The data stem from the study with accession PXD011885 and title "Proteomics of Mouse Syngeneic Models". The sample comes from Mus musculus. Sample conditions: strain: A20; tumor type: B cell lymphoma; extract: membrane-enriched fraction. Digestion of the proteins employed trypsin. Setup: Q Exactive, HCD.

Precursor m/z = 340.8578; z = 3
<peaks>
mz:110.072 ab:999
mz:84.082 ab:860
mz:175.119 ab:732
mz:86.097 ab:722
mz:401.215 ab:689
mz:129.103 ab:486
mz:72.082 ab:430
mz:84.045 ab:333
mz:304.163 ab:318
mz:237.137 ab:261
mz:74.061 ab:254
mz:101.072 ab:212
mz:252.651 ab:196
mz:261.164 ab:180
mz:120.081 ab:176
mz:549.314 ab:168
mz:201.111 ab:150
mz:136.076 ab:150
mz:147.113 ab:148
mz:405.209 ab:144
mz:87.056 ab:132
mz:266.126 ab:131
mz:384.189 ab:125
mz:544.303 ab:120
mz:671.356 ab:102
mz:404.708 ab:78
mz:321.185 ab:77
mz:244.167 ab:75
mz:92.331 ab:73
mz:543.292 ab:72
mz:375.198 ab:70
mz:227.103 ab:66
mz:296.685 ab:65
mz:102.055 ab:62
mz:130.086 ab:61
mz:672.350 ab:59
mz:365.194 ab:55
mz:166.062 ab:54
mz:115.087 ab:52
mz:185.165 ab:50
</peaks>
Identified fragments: immonium V 72.082, immonium E-H2O 84.045, immonium L/I 86.097, immonium Q 101.072, immonium E 102.055, immonium H 110.072, y1 175.119, a2 185.165, y3++ 201.111, internal PE 227.103, internal VH 237.137, internal HQ 266.126, y2 304.163, internal VHQ 365.194, y3-NH3 384.189, y3 401.215, y7++ 404.708, y5 543.292, b5 549.314, y6 671.356
Proposed sequence: LVHQAAPER
Est. probability: 99%
Chemical formula: C44H73N15O13
Share of listed intensity explained: 63%
Cleavages seen: 7 of 8
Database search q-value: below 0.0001
Residues the ladder does not order: L1-V2